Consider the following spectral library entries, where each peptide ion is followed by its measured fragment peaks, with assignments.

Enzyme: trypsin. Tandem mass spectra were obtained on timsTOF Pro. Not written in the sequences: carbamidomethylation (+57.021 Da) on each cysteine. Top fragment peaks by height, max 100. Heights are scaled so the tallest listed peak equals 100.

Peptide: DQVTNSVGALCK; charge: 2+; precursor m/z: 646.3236
Mz = 176.992; h = 3
Mz = 202.944; h = 4
Mz = 209.063; h = 3
Mz = 227.072; h = 5
Mz = 243.138; h = 3
Mz = 244.082; h = 6
Mz = 244.096; h = 26; annotation = b2
Mz = 249.130; h = 7
Mz = 262.121; h = 3
Mz = 274.129; h = 7
Mz = 285.118; h = 4
Mz = 307.144; h = 10; annotation = y2
Mz = 312.141; h = 4
Mz = 343.160; h = 9; annotation = b3
Mz = 356.221; h = 5
Mz = 356.230; h = 3
Mz = 357.172; h = 3
Mz = 358.175; h = 4; annotation = int(NSVG)
Mz = 368.198; h = 4
Mz = 385.171; h = 4
Mz = 391.175; h = 3
Mz = 402.182; h = 7; annotation = int(GALC)
Mz = 412.138; h = 3
Mz = 420.231; h = 32; annotation = y3
Mz = 426.187; h = 9
Mz = 444.208; h = 9; annotation = b4
Mz = 457.275; h = 4
Mz = 468.215; h = 5
Mz = 473.263; h = 3
Mz = 482.239; h = 4
Mz = 491.263; h = 17; annotation = y4
Mz = 498.743; h = 3
Mz = 502.261; h = 5
Mz = 505.240; h = 4
Mz = 512.253; h = 3
Mz = 513.230; h = 11
Mz = 515.263; h = 3
Mz = 523.217; h = 6
Mz = 524.320; h = 4
Mz = 525.277; h = 6
Mz = 526.005; h = 3
Mz = 532.249; h = 4
Mz = 548.288; h = 70; annotation = y5
Mz = 548.337; h = 3
Mz = 555.764; h = 3
Mz = 556.249; h = 3
Mz = 559.757; h = 4
Mz = 561.658; h = 5
Mz = 562.289; h = 4
Mz = 568.756; h = 3
Mz = 571.293; h = 4
Mz = 580.312; h = 3
Mz = 582.779; h = 3
Mz = 593.797; h = 6
Mz = 611.248; h = 3
Mz = 612.306; h = 3
Mz = 615.344; h = 5
Mz = 619.801; h = 9
Mz = 624.325; h = 7
Mz = 624.767; h = 3
Mz = 627.268; h = 3; annotation = b6-H2O
Mz = 627.282; h = 10
Mz = 629.345; h = 5
Mz = 633.832; h = 3
Mz = 636.274; h = 4
Mz = 637.302; h = 4; annotation = precursor-H2O++
Mz = 637.331; h = 5
Mz = 637.825; h = 5
Mz = 643.342; h = 9
Mz = 684.267; h = 3
Mz = 702.321; h = 4
Mz = 708.335; h = 4
Mz = 716.376; h = 3; annotation = y7-H2O
Mz = 723.314; h = 7
Mz = 725.392; h = 3
Mz = 727.350; h = 3
Mz = 728.310; h = 4
Mz = 734.390; h = 48; annotation = y7
Mz = 824.355; h = 5
Mz = 825.363; h = 6
Mz = 831.413; h = 8; annotation = y8-NH3
Mz = 848.432; h = 45; annotation = y8
Mz = 859.403; h = 5
Mz = 902.441; h = 6
Mz = 931.445; h = 15
Mz = 932.336; h = 3
Mz = 932.447; h = 20; annotation = y9-NH3
Mz = 937.452; h = 10
Mz = 949.480; h = 100; annotation = y9
Mz = 950.410; h = 4
Mz = 960.497; h = 3
Mz = 1012.462; h = 3
Mz = 1030.524; h = 7; annotation = y10-H2O
Mz = 1048.553; h = 30; annotation = y10
Mz = 1050.542; h = 17
Mz = 1256.600; h = 13
Mz = 1257.635; h = 10
Mz = 1276.509; h = 7
Mz = 1289.779; h = 7
Mz = 1290.567; h = 22
Match probability: 99%

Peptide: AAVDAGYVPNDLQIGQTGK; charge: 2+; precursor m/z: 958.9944
Mz = 204.131; h = 2; annotation = y2
Mz = 204.142; h = 1
Mz = 287.101; h = 1
Mz = 306.186; h = 2
Mz = 329.145; h = 2
Mz = 357.179; h = 10; annotation = b4
Mz = 370.209; h = 3
Mz = 379.109; h = 2
Mz = 383.191; h = 2
Mz = 391.205; h = 2
Mz = 397.226; h = 1
Mz = 400.225; h = 2
Mz = 401.221; h = 3
Mz = 415.233; h = 1; annotation = y4-H2O
Mz = 426.710; h = 2
Mz = 428.209; h = 8; annotation = b5
Mz = 429.228; h = 2
Mz = 433.238; h = 3; annotation = y4
Mz = 440.214; h = 4; annotation = int(PNDL)
Mz = 457.215; h = 1
Mz = 457.235; h = 4
Mz = 460.189; h = 1
Mz = 462.236; h = 3
Mz = 478.193; h = 2
Mz = 481.195; h = 1
Mz = 482.267; h = 1
Mz = 485.217; h = 1
Mz = 485.236; h = 15; annotation = b6
Mz = 488.211; h = 1
Mz = 490.262; h = 13; annotation = y5
Mz = 504.290; h = 1
Mz = 506.225; h = 10
Mz = 532.243; h = 2
Mz = 533.265; h = 1
Mz = 534.280; h = 3
Mz = 546.255; h = 2
Mz = 549.230; h = 5
Mz = 559.251; h = 2
Mz = 561.273; h = 1
Mz = 569.275; h = 3
Mz = 577.237; h = 1
Mz = 577.262; h = 12
Mz = 584.304; h = 5
Mz = 603.271; h = 3
Mz = 603.312; h = 2
Mz = 603.345; h = 8; annotation = y6
Mz = 604.349; h = 8
Mz = 605.297; h = 5
Mz = 612.284; h = 2
Mz = 617.327; h = 2
Mz = 620.308; h = 7; annotation = a7
Mz = 621.302; h = 6
Mz = 630.288; h = 8; annotation = b7-H2O
Mz = 631.315; h = 1
Mz = 632.341; h = 2
Mz = 636.341; h = 1
Mz = 648.253; h = 1
Mz = 648.300; h = 75; annotation = b7
Mz = 650.284; h = 1
Mz = 658.321; h = 1
Mz = 659.331; h = 2
Mz = 676.336; h = 6
Mz = 681.356; h = 4; annotation = int(PNDLQI)
Mz = 702.347; h = 10
Mz = 715.377; h = 2
Mz = 719.371; h = 15; annotation = a8
Mz = 729.356; h = 6; annotation = b8-H2O
Mz = 731.358; h = 3
Mz = 731.405; h = 15; annotation = y7
Mz = 745.437; h = 1
Mz = 747.329; h = 1
Mz = 747.369; h = 94; annotation = b8
Mz = 747.407; h = 4
Mz = 838.429; h = 2; annotation = y16++
Mz = 839.424; h = 2
Mz = 844.413; h = 2; annotation = b9
Mz = 844.476; h = 3; annotation = y8
Mz = 845.501; h = 1
Mz = 866.440; h = 3
Mz = 920.436; h = 1
Mz = 921.480; h = 1
Mz = 923.411; h = 1
Mz = 926.939; h = 1
Mz = 936.450; h = 1
Mz = 949.927; h = 1
Mz = 1073.572; h = 3; annotation = y10
Mz = 1170.564; h = 1
Mz = 1170.614; h = 88; annotation = y11
Mz = 1171.521; h = 1
Mz = 1172.569; h = 2
Mz = 1269.682; h = 17; annotation = y12
Mz = 1270.645; h = 2
Mz = 1432.753; h = 4; annotation = y13
Mz = 1489.764; h = 4; annotation = y14
Mz = 1560.816; h = 13; annotation = y15
Mz = 1594.797; h = 1; annotation = b16-H2O
Mz = 1774.906; h = 7; annotation = y17
Mz = 1833.921; h = 6
Mz = 1898.951; h = 10
Mz = 1916.982; h = 100; annotation = precursor
Match probability: 99%